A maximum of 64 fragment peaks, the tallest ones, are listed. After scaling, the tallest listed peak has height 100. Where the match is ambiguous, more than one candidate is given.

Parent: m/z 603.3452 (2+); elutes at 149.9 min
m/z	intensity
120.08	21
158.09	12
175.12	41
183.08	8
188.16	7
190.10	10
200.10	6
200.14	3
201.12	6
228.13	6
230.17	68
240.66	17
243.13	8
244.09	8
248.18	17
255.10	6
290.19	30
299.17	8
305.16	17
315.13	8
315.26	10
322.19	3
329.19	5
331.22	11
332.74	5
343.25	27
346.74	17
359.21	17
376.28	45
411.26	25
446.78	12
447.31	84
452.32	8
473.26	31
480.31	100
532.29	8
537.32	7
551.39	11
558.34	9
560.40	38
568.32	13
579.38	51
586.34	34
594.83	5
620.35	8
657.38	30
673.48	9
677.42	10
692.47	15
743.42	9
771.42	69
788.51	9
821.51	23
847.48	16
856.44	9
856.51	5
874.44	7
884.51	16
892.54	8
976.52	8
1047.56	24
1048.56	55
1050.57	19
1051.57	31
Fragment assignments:
- 175.12: y1
- 322.19: y2
- 620.35: y5
- 847.48: y7
- 359.21: b1
- 473.26: b2
- 586.34: b3
- 657.38: b4
- 771.42: b5
- 884.51: b6
- 158.09: y1-NH3
- 305.16: y2-NH3
- 532.29: y4-NH3
- 331.22: a1
- 558.34: a3
- 743.42: a5
- 856.51: a6
- 594.83: precursor-NH3^2
- 299.17: NLA internal
- 120.08: immonium F
- 230.17: intact tag
Top candidate: (tmt)-ENLANIFR, probability 0.99
Modifications: a TMT 6/10/11-plex tag on the N-terminus
Formula: C51[13C]4H89N14[15N]O15
Precursor mass error: -0.7 ppm
Bond coverage: 7 of 7
Neutral mass: 1204.676 Da
Order not shown by the fragments: none
Probably mixed in: (tmt)-IHVLEAQDLIAK(tmt), charge 3, m/z 603.37; its peaks: y1 376.28, y2 447.31, b2 480.31, y3 560.40, b3 579.38, y4 673.48, b4 692.47, y5 788.51, b5 821.51, b6 892.54

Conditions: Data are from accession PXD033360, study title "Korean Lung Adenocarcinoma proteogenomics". The sample was obtained from Homo sapiens. Digested with trypsin. Peptides were fragmented with HCD and the spectra were recorded on Q Exactive.